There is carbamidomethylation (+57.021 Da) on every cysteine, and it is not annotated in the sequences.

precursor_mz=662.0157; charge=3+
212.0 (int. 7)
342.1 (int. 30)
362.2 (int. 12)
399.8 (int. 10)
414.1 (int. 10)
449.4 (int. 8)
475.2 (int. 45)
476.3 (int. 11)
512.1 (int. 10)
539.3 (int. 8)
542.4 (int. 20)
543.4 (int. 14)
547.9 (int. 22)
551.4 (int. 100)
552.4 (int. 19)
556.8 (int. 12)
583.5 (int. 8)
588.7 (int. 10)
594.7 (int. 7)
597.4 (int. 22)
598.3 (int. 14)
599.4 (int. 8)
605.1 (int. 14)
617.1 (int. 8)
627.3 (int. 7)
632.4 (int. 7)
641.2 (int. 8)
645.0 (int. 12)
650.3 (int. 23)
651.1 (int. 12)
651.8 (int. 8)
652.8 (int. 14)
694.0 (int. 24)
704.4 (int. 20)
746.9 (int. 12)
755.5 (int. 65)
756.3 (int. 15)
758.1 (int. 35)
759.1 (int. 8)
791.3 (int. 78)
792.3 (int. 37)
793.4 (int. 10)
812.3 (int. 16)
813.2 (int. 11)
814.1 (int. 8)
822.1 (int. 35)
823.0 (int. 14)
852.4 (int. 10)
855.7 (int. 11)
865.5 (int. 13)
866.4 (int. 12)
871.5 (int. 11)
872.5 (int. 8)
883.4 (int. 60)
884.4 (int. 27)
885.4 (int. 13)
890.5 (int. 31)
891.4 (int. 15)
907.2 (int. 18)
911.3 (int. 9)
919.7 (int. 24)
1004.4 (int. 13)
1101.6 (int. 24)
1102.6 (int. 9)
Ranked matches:
  GNK[+42.0106]KKPGMPNVSNDLSQK (confidence 0.80)
  GNKK[+42.0106]KPGMPNVSNDLSQK (confidence 0.10)
Measured neutral mass: 1983.025 Da
Annotated peaks, assuming the first: y3 362.2 | y4 475.2 | y6 704.4 | y7 791.3 | y8 890.5 | y9 1004.4 | y10 1101.6 | y10 2+ 551.4 | y11 2+ 617.1 | y13 2+ 694.0 | y14 2+ 758.1 | y15 2+ 822.1 | y16 2+ 907.2 | y16 3+ 605.1 | b3 342.1 | b8 883.4 | b10 2+ 547.9 | b11 2+ 597.4 | b12 2+ 641.2 | b14 2+ 755.5 | b16 2+ 855.7 | b17 2+ 919.7 | b8-H2O 865.5 | y4 M+1 476.3 | y7 M+1 792.3 | b8 M+1 884.4 | y8 M+1 891.4 | y10 M+1 1102.6

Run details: The digest was prepared with trypsin. These are CID spectra acquired on LTQ Orbitrap Elite. MS2 resolution: low (0.5 m/z tolerance).